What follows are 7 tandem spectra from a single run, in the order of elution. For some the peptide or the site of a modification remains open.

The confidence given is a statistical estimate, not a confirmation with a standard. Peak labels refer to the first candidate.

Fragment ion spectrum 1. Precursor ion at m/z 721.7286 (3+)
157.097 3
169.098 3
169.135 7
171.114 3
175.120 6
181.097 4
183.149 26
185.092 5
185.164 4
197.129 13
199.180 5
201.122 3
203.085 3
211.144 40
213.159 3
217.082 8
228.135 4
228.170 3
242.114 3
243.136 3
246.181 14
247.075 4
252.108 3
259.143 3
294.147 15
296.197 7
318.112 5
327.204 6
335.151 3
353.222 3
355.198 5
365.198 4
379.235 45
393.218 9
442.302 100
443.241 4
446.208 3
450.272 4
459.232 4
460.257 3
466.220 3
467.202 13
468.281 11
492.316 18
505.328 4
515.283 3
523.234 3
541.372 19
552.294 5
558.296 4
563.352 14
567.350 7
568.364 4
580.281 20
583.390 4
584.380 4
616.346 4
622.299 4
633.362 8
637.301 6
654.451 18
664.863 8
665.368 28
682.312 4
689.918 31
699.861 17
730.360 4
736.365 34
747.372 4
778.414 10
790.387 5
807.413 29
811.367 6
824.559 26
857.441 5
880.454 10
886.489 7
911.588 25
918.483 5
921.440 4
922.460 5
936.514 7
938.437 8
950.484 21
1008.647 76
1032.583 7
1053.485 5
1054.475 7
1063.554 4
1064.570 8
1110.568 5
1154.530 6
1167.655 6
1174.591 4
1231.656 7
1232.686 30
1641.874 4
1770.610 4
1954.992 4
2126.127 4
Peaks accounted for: {"y2": 246.181, "y4": 442.302, "y5": 541.372, "y6": 654.451, "y8": 824.559, "y9": 911.588, "y10": 1008.647, "b4": 467.202, "b5": 580.281, "b6": 637.301, "b7": 736.365, "b8": 807.413, "b9": 938.437, "b10": 1053.485, "b11": 1154.530, "y2-H2O": 228.170, "b3-H2O": 335.151, "b8-NH3": 790.387, "b9-NH3": 921.440, "b19-NH3^2+": 950.484, "int. GV": 157.097, "int. VP-CO": 169.135, "int. IG": 171.114, "int. PS": 185.092, "int. LV-CO": 185.164, "int. VP": 197.129, "int. AM": 203.085, "int. LV": 213.159, "int. DT": 217.082, "int. NI": 228.135, "int. PSG": 242.114, "int. MD": 247.075, "int. HN": 252.108, "int. VPV": 296.197, "int. AMD": 318.112, "int. PSGL": 355.198, "int. PSGLL": 468.281, "int. PSGLLV": 567.350}
Leading candidate: SQHNIGVAMDTPSGLLVPVVK with an M+1 precursor
Match confidence: 99%
Lower-ranked matches: none
Modified residues: none
Backbone bonds with an ion: 14 of 20
Residues whose order the peaks leave open: S1-N4, G14-L15, P18-V19, V20-K21

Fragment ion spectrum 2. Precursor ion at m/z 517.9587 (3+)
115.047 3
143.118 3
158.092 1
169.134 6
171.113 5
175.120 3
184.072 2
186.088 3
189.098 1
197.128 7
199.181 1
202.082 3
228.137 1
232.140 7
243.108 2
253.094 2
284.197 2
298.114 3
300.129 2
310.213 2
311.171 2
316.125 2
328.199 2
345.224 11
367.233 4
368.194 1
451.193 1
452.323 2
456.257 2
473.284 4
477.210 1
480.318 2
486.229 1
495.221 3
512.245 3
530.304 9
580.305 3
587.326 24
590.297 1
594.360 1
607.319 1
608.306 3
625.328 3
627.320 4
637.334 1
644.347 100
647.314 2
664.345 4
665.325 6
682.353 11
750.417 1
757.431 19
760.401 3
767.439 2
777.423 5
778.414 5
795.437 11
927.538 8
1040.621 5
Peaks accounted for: {"y1": 175.120, "y2": 232.140, "y3": 345.224, "y4": 473.284, "y5": 530.304, "y6": 587.326, "y7": 644.347, "y8": 757.431, "y10": 927.538, "y11": 1040.621, "b3": 202.082, "b4": 316.125, "b6": 512.245, "b7": 625.328, "b8": 682.353, "b9": 795.437, "y1-NH3": 158.092, "y3-NH3": 328.199, "y4-NH3": 456.257, "y7-NH3": 627.320, "b3-H2O": 184.072, "b4-H2O": 298.114, "b6-NH3": 495.221, "b7-H2O": 607.319, "b7-NH3": 608.306, "b8-H2O": 664.345, "b8-NH3": 665.325, "b9-H2O": 777.423, "b9-NH3": 778.414, "a9": 767.439, "int. IG-CO": 143.118, "int. PV-CO": 169.134, "int. IG": 171.113, "int. GQ": 186.088, "int. PV": 197.128, "int. GGQ": 243.108, "int. IGL": 284.197, "int. GGGQ": 300.129, "int. PVI": 310.213, "int. NPV": 311.171, "int. PVIG": 367.233, "int. PVIGL": 480.318}
Leading candidate: GGSNPVIGLLGGGQLGR
Match confidence: 99%
Lower-ranked matches: none
Modified residues: none
Mass error: +0.9 ppm
Backbone bonds with an ion: 13 of 16
Residues whose order the peaks leave open: G1-S3, P5-V6

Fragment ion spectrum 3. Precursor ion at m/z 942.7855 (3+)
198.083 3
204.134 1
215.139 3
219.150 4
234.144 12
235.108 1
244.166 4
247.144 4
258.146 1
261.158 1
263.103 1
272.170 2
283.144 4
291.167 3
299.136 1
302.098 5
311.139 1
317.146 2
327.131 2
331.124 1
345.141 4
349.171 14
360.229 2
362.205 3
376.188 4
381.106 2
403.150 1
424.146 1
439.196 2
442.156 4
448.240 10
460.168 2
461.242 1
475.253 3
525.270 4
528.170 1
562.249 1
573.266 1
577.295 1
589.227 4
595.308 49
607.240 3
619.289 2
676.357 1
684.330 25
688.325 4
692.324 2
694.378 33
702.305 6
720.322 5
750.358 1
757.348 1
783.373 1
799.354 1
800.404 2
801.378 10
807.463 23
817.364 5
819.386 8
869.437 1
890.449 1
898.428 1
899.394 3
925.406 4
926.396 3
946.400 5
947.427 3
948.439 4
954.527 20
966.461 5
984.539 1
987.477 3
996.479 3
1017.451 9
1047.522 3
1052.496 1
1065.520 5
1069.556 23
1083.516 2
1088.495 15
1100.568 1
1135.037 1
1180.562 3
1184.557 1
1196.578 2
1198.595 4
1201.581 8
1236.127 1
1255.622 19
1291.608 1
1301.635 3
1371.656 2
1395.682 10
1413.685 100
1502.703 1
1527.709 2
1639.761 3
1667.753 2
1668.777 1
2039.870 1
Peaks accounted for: {"y2": 204.134, "y3": 291.167, "y4": 362.205, "y5": 525.270, "y6": 688.325, "y7": 817.364, "y8": 946.400, "y9": 1017.451, "y10": 1088.495, "y11": 1201.581, "y13": 1371.656, "b2": 311.139, "b3": 439.196, "b9": 996.479, "b10": 1083.516, "b11": 1196.578, "y7-H2O": 799.354, "y11-NH3": 1184.557, "b10-H2O": 1065.520, "a2": 283.144, "p^2+": 1413.685}
Leading candidate: YFQSGADKVSIGSDAVIAAEEYYASGK
Match confidence: 90%
Lower-ranked matches: none
Modified residues: none
Mass error: -1.7 ppm
Backbone bonds with an ion: 16 of 26
Residues whose order the peaks leave open: Y1-F2, S4-V9, G12-D14, A15-V16, G26-K27

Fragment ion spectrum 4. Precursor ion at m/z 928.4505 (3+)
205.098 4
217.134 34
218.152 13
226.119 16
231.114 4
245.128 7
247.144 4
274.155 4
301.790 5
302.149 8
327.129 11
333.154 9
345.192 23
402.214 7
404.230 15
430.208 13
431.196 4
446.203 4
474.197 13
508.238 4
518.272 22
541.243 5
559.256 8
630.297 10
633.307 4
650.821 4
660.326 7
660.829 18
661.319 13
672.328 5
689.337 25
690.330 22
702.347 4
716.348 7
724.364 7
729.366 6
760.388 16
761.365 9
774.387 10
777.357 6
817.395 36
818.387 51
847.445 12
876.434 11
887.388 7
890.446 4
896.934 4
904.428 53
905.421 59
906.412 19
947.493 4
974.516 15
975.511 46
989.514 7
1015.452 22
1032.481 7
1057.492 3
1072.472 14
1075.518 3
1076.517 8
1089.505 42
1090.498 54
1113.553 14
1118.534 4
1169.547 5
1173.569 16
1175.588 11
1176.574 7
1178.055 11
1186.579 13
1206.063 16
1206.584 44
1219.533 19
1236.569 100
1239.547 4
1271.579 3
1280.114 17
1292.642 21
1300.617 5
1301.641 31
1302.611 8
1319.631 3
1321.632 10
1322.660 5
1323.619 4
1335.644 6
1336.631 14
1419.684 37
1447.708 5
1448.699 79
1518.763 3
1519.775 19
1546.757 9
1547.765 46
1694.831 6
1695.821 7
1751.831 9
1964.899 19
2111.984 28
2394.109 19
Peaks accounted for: {"y2": 218.152, "y3": 404.230, "y4": 518.272, "y6": 689.337, "y8": 817.395, "y9": 904.428, "y10": 1032.481, "y11": 1089.505, "y12": 1236.569, "y13": 1335.644, "y17^2+": 905.421, "y20^2+": 1113.553, "b3": 226.119, "b5": 430.208, "b9": 974.516, "b12": 1301.641, "b13": 1448.699, "b14": 1547.765, "b14^2+": 774.387, "b15": 1694.831, "b16": 1751.831, "b16^2+": 876.434, "b21^2+": 1076.517, "y9-NH3": 887.388, "y10-NH3": 1015.452, "y10-NH3^2+": 508.238, "y11-NH3": 1072.472, "y12-NH3": 1219.533, "y22-NH3": 2394.109, "y24-NH3^2+": 1319.631, "b6-NH3": 541.243, "b13-NH3^2+": 716.348, "a5": 402.214, "a14": 1519.775, "int. FG": 205.098, "int. PF-CO": 217.134, "int. PF": 245.128, "int. FV": 247.144, "int. GPF": 302.149, "int. FGQ": 333.154, "b15 isotope": 1695.821}
Leading candidate: AGPFGQLFRPDN[Deamidated]FVFGQSGAGNNWAK
Match confidence: 60%
Lower-ranked matches: AGPFGQ[Deamidated]LFRPDNFVFGQSGAGNNWAK 35%

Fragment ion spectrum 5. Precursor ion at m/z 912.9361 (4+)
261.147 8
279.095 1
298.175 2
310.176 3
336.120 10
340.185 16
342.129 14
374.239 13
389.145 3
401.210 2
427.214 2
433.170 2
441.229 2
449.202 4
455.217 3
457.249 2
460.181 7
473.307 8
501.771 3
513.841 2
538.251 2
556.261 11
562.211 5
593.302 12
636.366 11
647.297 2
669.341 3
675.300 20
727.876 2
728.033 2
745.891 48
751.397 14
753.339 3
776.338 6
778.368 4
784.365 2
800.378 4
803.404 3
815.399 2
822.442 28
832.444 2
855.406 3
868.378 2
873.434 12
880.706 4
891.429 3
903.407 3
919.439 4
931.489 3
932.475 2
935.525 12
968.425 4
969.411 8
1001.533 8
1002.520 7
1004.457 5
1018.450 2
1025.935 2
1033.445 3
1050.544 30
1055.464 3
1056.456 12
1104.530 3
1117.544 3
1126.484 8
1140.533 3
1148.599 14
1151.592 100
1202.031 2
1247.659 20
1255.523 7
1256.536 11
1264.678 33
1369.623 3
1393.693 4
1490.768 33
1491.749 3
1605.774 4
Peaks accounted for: {"y2": 310.176, "y4": 593.302, "y5": 753.339, "y7": 968.425, "y8": 1055.464, "y9": 1126.484, "y10": 1255.523, "b10": 1001.533, "b11": 1148.599, "b12": 1247.659, "b18^2+": 932.475, "b9-NH3^2+": 457.249}
Leading candidate: KVGYNPATVAFVPISGFN[Deamidated]GDNMLEASTNC[Carbamidomethyl]PWYK
Match confidence: 45%
Lower-ranked matches: KVGYNPATVAFVPISGFNGDNMLEASTN[Deamidated]C[Carbamidomethyl]PWYK 25%; KVGYNPATVAFVPISGFNGDN[Deamidated]MLEASTNC[Carbamidomethyl]PWYK 5%

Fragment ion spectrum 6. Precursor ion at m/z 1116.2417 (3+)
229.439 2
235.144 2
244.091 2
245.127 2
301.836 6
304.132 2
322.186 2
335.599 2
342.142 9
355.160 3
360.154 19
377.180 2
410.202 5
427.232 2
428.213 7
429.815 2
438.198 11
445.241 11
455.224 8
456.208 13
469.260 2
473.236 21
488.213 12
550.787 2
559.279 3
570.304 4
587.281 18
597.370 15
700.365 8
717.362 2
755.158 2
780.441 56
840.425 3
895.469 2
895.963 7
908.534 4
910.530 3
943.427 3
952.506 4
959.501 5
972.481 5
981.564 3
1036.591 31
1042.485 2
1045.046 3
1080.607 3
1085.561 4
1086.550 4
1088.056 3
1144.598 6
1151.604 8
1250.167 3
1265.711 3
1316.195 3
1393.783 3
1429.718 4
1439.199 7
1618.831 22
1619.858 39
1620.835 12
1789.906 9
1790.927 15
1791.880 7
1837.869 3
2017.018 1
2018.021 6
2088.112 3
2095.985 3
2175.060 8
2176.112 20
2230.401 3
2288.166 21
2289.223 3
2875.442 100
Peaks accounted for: {"y2": 322.186, "y3": 469.260, "y4": 570.304, "y6": 780.441, "y7": 908.534, "y8": 1036.591, "y9": 1151.604, "y13": 1618.831, "y15": 1789.906, "y15^2+": 895.469, "y17": 2017.018, "y18": 2088.112, "y19^2+": 1088.056, "y20": 2288.166, "y20^2+": 1144.598, "b4": 360.154, "b5": 473.236, "b7": 717.362, "b4-H2O": 342.142, "b5-H2O": 455.224, "b5-NH3": 456.208, "b9-NH3": 943.427, "b10-NH3": 1042.485, "a5": 445.241, "int. PQ[Deamidated]Q": 355.160, "int. PFDQ": 488.213, "int. PFDQV": 587.281, "int. PFDQVI": 700.365}
Leading candidate: GTSNLPFDQVISANIGNPQ[Deamidated]QLDQKPITFFR
Match confidence: 50%
Lower-ranked matches: GTSNLPFDQVISANIGNPQQ[Deamidated]LDQKPITFFR 40%; GTSNLPFDQVISANIGN[Deamidated]PQQLDQKPITFFR 5%

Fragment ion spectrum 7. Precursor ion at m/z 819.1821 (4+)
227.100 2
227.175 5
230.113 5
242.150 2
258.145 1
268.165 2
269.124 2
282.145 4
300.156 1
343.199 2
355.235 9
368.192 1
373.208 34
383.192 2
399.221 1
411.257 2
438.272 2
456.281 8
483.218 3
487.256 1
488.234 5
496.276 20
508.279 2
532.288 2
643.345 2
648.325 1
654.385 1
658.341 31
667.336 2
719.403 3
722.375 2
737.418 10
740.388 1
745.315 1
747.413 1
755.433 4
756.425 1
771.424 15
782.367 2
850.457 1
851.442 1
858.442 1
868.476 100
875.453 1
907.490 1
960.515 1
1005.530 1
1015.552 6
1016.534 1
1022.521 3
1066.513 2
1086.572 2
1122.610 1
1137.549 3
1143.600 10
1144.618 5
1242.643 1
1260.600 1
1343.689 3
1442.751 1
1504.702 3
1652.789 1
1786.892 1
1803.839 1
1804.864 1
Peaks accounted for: {"y3": 373.208, "y4": 488.234, "y6": 658.341, "y7": 771.424, "y8": 868.476, "y9": 1015.552, "y9^2+": 508.279, "y10": 1086.572, "y11": 1143.600, "b2": 227.175, "b3": 355.235, "b4": 456.281, "b6": 654.385, "b7": 755.433, "b11": 1122.610, "b19^2+": 1016.534, "y2-H2O": 258.145, "y8-H2O": 850.457, "y8-NH3": 851.442, "b4-H2O": 438.272, "b7-H2O": 737.418, "b10-H2O": 1005.530, "b28-NH3^2+": 1442.751, "int. PE": 227.100, "int. QT": 230.113, "int. LQ": 242.150, "int. PIG": 268.165, "int. PNG": 269.124, "int. TPT-H2O": 282.145, "int. TPT": 300.156, "int. LQT": 343.199, "int. PNGV": 368.192, "int. GIDP": 383.192, "int. IGID": 399.221, "int. PNGVD": 483.218, "int. PIGID": 496.276}
Leading candidate: ILQTPTTPNGVDFN[Deamidated]GKFVTVGAFPIGIDPEK
Match confidence: 80%
Lower-ranked matches: ILQTPTTPN[Deamidated]GVDFNGKFVTVGAFPIGIDPEK 10%

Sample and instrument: The sample under study is from Sordaria macrospora. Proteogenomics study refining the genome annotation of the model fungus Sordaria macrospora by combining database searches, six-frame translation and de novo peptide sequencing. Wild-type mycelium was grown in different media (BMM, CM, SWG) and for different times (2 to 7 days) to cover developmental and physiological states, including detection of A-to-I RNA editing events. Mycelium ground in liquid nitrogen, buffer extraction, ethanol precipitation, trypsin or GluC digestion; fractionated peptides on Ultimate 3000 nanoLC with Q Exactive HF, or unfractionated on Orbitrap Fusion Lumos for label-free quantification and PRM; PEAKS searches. Recorded for this sample: strain: R19027 (wild type); genotype: wild type; genome: PRJNA391581; material: mycelium; time: 7 days; medium: BMM liquid medium; method: trypsin digestion, pH 8. Proteins were proteolysed with trypsin.